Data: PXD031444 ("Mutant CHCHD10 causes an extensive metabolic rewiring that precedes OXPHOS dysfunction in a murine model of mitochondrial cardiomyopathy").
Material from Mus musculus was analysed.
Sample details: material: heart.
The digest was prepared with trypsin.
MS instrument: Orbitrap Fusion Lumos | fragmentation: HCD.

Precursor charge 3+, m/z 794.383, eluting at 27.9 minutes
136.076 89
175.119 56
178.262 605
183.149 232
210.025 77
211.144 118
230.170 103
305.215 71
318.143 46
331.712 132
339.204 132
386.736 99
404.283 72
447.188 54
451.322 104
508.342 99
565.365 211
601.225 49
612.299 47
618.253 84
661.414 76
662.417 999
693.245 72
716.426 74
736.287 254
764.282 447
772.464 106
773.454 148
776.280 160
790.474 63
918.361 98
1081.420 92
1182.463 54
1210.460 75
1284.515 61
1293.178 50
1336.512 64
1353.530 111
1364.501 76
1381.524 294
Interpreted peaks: 136.076 is immonium Y; 183.149 is internal PI-CO; 211.144 is internal PI; 305.215 is tag ion; 318.143 is internal PGY; 331.712 is y(4)++; 339.204 is internal PIQ; 447.188 is internal PGYE; 451.322 is y(1)+; 508.342 is y(2)+; 565.365 is y(3)+; 618.253 is internal PGYEGN; 662.417 is y(4)+; 693.245 is b(5)+; 736.287 is a(6)+; 764.282 is b(6)+; 773.454 is y(5)-NH3+; 790.474 is y(5)+; 918.361 is b(8)+; 1081.420 is b(9)+; 1182.463 is a(10)+; 1210.460 is b(10)+; 1353.530 is a(12)+; 1364.501 is b(12)-NH3+; 1381.524 is b(12)+
Top candidate: RC(cam)ESC(cam)APGYEGNPIQPGGK(tmtpro)
Assignment confidence: 99%
Other candidates: n/a
Modified residues: carbamidomethylation on C2, carbamidomethylation on C5 and a TMTpro tag on K19
Theoretical neutral mass: 2380.1225 Da
Matched intensity: 71%
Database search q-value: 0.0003
From protein: Basement membrane-specific heparan sulfate proteoglycan core protein (Hspg2, Q05793)
Location: 850-868
Species: Mus musculus
Observed mass: 2380.127 Da